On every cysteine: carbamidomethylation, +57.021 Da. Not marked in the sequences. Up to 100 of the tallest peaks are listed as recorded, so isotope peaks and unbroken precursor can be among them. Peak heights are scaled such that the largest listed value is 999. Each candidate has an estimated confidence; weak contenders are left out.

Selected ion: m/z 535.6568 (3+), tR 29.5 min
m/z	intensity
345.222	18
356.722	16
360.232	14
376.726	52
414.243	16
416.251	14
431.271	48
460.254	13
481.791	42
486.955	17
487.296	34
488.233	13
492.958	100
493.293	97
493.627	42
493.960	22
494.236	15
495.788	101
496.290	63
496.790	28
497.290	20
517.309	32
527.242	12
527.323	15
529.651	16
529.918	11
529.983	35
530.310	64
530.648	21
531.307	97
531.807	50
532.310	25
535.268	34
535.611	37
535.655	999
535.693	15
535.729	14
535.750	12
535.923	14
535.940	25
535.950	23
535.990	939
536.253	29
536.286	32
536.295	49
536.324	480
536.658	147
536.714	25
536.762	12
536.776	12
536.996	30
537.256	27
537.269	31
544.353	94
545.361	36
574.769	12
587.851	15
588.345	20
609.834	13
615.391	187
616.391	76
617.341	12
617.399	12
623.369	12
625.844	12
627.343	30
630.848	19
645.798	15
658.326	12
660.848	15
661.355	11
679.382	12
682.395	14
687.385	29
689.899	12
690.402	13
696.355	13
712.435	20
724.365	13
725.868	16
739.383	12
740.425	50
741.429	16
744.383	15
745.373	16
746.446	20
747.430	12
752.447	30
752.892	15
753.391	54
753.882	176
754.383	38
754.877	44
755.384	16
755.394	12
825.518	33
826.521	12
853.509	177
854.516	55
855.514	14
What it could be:
* LIDREILHALAGRK	near certain, 99%
Mods: none | Molecular formula: C71H125N23O19 | Calculated monoisotopic mass: 1603.9522 Da | Precursor mass error: -2.3 ppm | Bonds covered: 9 of 13 | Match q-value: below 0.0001 | From protein: Polyphosphate kinase (ppk, A0A444VX40) | Residues: 513-526 | Stretches of unproven order: D3-E5, G12-K14
Assignments: [(535.655, "precursor 3+"), (615.391, "y6"), (853.509, "b7"), (495.788, "b8 2+"), (531.307, "b9 2+"), (544.353, "y5"), (616.391, "y6 13C"), (496.290, "b8 2+ 13C"), (854.516, "b7 13C"), (376.726, "y7 2+"), (531.807, "b9 2+ 13C"), (740.425, "b6"), (431.271, "y4"), (545.361, "y5 13C"), (529.983, "precursor-NH3 3+"), (825.518, "a7"), (627.343, "b5"), (752.447, "y7"), (496.790, "b8 2+ 13C2"), (532.310, "b9 2+ 13C2"), (746.446, "y13 2+"), (497.290, "b8 2+ 13C3"), (712.435, "a6"), (529.651, "precursor-H2O 3+"), (741.429, "b6 13C"), (414.243, "y4-NH3"), (587.851, "b10 2+"), (527.323, "y5-NH3"), (360.232, "y3"), (855.514, "b7 13C2"), (690.402, "y12 2+ 13C"), (623.369, "b11 2+"), (689.899, "y12 2+"), (617.399, "y6 13C2"), (826.521, "a7 13C")]

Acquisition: The analysed material came from Flavobacterium sp. F52. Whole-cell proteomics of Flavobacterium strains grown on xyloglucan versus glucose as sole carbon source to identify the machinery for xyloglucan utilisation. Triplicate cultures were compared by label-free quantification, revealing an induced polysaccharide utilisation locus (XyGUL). Conditions of this sample: material: whole cells; medium: minimal A medium with glucose. The sample was digested using trypsin. Instrument = Orbitrap Fusion.